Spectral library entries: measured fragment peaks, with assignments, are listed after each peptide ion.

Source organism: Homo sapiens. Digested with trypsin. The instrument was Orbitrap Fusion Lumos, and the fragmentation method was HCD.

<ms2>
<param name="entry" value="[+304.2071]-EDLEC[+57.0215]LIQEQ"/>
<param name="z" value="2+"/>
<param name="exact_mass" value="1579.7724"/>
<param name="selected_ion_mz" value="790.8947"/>
<MZ>147.0764 149.4877 149.4929 149.4978 149.5027 149.5077 149.5123 149.5175 149.5224 149.5276 149.5326 149.5376 149.5432 149.5488 149.5536 149.5587 149.5640 149.5688 149.5740 149.5786 149.5837 149.5885 149.5935 149.6033 149.6182 178.4053 178.4122 212.1026 213.0867 223.0710 230.1134 230.1700 240.0976 241.0816 242.1497 258.1083 276.1188 305.2141 369.1404 377.7119 386.1668 387.1508 396.2090 420.2566 430.7200 434.2560 442.2733 451.3203 476.2243 549.2842 586.6901 587.0247 587.3594 600.3425 662.3683 860.4316 923.4461 951.4407 973.5147 1036.5294 1064.5243 1149.6136 1177.6079 1305.6658</MZ>
<intensity>30 6 8 6 9 6 12 15 18 28 20 49 73 44 21 29 18 16 11 7 9 6 8 6 5 23 9 6 6 6 6 7 20 26 7 48 6 7 7 16 28 6 11 12 15 15 6 14 6 34 9 13 7 6 30 44 15 100 18 19 87 8 32 8</intensity>
<ann>"y1" "" "" "" "" "" "" "" "" "" "" "" "" "" "" "" "" "" "" "" "" "" "" "" "" "" "" "" "" "" "" "" "" "" "" "y2-H2O" "y2" "tag ion" "" "" "y3-H2O" "y3-NH3" "" "" "" "b1" "" "" "" "b2" "" "" "" "" "b3" "" "a5" "b5" "" "a6" "b6" "a7" "b7" "b8"</ann>
</ms2>
Certainty: almost certain, 99%

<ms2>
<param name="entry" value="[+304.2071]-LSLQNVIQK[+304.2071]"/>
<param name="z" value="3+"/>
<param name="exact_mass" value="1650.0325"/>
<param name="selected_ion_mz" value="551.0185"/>
<MZ>169.0972 178.4091 185.1648 186.1237 214.1185 225.0981 226.0821 226.1635 230.1701 242.1499 243.1087 252.6769 280.1292 281.1878 281.6797 286.7082 290.1930 295.7139 297.1557 300.7057 305.2144 309.7111 318.2245 339.1663 346.7353 373.2479 373.7405 388.2881 390.3038 418.2989 422.2487 430.7620 450.3176 451.3203 480.2962 487.3204 504.3280 505.3308 561.3682 562.3524 578.3759 579.3786 590.4199 600.4042 617.4136 618.4147 635.4417 657.4258 691.4596 692.4625 702.4471 718.4785 745.4720 746.4730 791.5302 832.5206 843.4896 859.5130 860.5154 905.5732 931.5904 942.5591 959.5833 1072.6663</MZ>
<intensity>3 16 3 12 4 5 9 2 6 8 15 2 4 15 12 3 5 3 3 18 9 8 5 5 3 2 13 6 3 24 6 20 3 67 13 29 3 67 14 38 5 100 8 11 3 73 6 4 3 72 2 6 4 74 4 9 5 4 98 4 8 2 27 3</intensity>
<ann>"" "" "" "internal-NV-CO" "internal-NV" "" "" "y1(2+)" "" "internal-LQ" "internal-QN" "" "" "" "y2-NH3(2+)" "" "y2(2+)" "" "" "" "tag ion" "" "" "" "y3(2+)" "" "" "" "a1" "b1" "" "" "" "y1" "" "b2-H2O" "" "b2" "y2-H2O" "y2-NH3" "" "y2" "a3" "b3-H2O" "" "b3" "" "" "" "y3" "" "a4" "" "b4" "y4" "a5" "b5-NH3" "" "b5" "y5" "a6" "b6-NH3" "b6" "b7"</ann>
</ms2>
Certainty: almost certain, 99%

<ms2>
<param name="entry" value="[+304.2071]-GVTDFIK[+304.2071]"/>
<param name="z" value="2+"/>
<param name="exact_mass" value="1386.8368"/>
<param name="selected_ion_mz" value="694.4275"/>
<MZ>178.4048 178.4115 201.1232 230.1699 232.1765 233.1799 286.1393 305.2141 362.2361 376.1935 384.1989 393.2035 433.3091 433.7328 451.3202 461.3048 475.3197 521.2891 547.2982 562.3521 564.4042 565.3397 566.8356 574.3889 579.3781 581.3260 662.3712 677.3793 684.3528 685.4174 711.4729 767.3901 782.4168 785.4011 796.4533 814.4409 824.4474 826.4993 866.4566 884.4686 909.5377 927.5472 929.6125 937.5311 983.5359 1026.6138 1077.6016 1083.6338 1140.6545 1155.6671 1158.6796 1169.5994 1209.6738 1210.6743 1212.7047 1213.7072 1214.7040 1215.6954 1225.7145 1226.7057 1227.7042 1230.7114 1231.7169 1232.7207</MZ>
<intensity>86 88 5 24 8 12 8 21 15 5 15 6 13 15 68 20 6 6 7 13 22 10 5 15 21 10 5 68 12 5 45 23 4 32 6 10 38 16 6 39 9 21 5 47 10 6 5 15 4 9 15 17 5 6 6 6 7 9 28 67 92 47 66 100</intensity>
<ann>"" "" "" "" "" "" "" "tag ion" "b1" "" "" "" "a2" "" "y1" "b2" "" "" "" "b3" "y2" "" "" "" "" "" "" "b4" "" "prec-H2O(2+)" "y3" "" "" "" "a5" "" "b5" "y4" "" "" "y5-H2O" "y5" "" "b6" "" "y6" "" "" "" "" "" "" "" "" "" "" "" "" "" "" "" "" "" ""</ann>
</ms2>
Certainty: almost certain, 99%

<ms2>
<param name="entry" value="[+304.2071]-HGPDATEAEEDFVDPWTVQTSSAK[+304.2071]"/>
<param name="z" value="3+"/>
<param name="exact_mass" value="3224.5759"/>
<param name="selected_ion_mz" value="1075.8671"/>
<MZ>159.0916 178.4091 238.1185 256.1443 284.1392 305.2143 356.1911 367.1765 385.1870 391.7097 399.1663 414.2787 433.2286 442.2340 442.2739 451.3206 466.2449 482.2035 497.7495 499.2952 506.7550 522.3577 542.2738 581.2722 606.7950 609.3900 671.3163 696.4223 704.8917 705.3937 706.3521 711.3753 719.8243 720.3259 728.8298 782.4124 788.3667 793.3588 797.4698 802.3637 851.8983 865.4487 883.4599 900.4061 907.5165 908.5040 909.4117 909.9130 925.5278 1012.5026 1024.5962 1083.5392 1092.4957 1125.6432 1212.5814 1311.7219 1341.6238 1408.7753 1456.6514 1523.8008 1603.7189 1702.7866 1799.8004 1817.8124</MZ>
<intensity>8 43 4 14 21 6 5 20 16 5 5 7 7 5 28 37 6 9 7 10 23 27 26 6 29 30 17 44 5 5 6 20 8 8 100 12 14 5 57 25 8 5 8 7 10 19 29 39 50 19 30 13 5 27 13 5 7 29 20 10 12 16 5 38</intensity>
<ann>"immonium W" "" "" "internal-PW-CO" "internal-PW" "tag ion" "b4(2+)" "internal-PWT-H2O" "internal-PWT" "b5(2+)" "internal-DPW" "a1" "b6-H2O(2+)" "b6(2+)" "b1" "y1" "" "" "b7-H2O(2+)" "b2" "b7(2+)" "y2" "b8(2+)" "" "b9(2+)" "y3" "b10(2+)" "y4" "y10(2+)" "y10(2+) isotope" "" "b4" "b11-H2O(2+)" "b11-H2O(2+) isotope" "b11(2+)" "b5" "" "b12-H2O(2+)" "y5" "b12(2+)" "b13(2+)" "b6-H2O" "b6" "b14-H2O(2+)" "y6-H2O" "y6-NH3" "b14(2+)" "b14(2+) isotope" "y6" "b7" "y7" "b8" "b17-H2O(2+)" "y8" "b9" "y9" "b10" "y10" "b11" "y11" "b12" "b13" "b14-H2O" "b14"</ann>
</ms2>
Certainty: almost certain, 99%